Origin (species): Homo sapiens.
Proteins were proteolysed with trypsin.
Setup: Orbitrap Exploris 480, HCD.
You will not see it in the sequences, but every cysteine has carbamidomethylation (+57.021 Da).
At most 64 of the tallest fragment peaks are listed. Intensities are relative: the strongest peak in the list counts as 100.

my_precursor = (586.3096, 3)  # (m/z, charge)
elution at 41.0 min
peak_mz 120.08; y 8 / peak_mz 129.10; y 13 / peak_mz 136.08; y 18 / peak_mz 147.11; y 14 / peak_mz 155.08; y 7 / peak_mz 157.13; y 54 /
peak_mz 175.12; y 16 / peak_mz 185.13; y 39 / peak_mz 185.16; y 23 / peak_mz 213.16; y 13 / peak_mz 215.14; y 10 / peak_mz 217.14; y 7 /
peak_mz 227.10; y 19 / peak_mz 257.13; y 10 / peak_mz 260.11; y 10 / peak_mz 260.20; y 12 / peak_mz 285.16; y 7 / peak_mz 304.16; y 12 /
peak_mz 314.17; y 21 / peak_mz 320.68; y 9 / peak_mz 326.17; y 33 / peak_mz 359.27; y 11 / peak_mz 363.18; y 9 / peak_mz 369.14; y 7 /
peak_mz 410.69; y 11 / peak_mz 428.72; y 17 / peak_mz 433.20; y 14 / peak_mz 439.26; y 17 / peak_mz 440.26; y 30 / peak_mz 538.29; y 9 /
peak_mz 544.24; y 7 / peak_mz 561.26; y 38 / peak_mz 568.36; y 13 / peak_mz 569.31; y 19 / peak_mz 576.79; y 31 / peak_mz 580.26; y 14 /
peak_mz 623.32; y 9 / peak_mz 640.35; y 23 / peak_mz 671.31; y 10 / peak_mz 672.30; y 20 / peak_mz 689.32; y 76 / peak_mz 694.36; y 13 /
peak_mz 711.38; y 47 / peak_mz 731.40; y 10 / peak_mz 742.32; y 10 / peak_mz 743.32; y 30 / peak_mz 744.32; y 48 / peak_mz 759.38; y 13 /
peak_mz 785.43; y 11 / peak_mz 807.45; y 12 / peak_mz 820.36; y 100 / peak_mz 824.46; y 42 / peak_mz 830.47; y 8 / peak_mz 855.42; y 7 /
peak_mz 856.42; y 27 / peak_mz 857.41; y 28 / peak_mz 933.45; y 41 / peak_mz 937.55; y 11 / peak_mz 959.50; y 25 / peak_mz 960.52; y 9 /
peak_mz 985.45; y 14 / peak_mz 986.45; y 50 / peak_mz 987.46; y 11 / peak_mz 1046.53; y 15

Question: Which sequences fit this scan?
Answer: LAQQQAALLMQQEER (0.99)

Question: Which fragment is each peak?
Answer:
175.12	y1+
304.16	y2+
433.20	y3+
561.26	y4+
689.32	y5+
820.36	y6+
410.69	y6++
933.45	y7+
1046.53	y8+
185.13	b2+
569.31	b5+
640.35	b6+
711.38	b7+
824.46	b8+
937.55	b9+
544.24	y4-NH3+
671.31	y5-H2O+
672.30	y5-NH3+
623.32	b6-NH3+
694.36	b7-NH3+
807.45	b8-NH3+
157.13	a2+
257.13	internal QQ
260.11	internal MQ

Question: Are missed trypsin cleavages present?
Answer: Zero.

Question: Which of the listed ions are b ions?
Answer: b2, b5, b6, b7, b8 and b9.

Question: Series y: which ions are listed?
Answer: y1, y2, y3, y4, y5, y6, y7 and y8.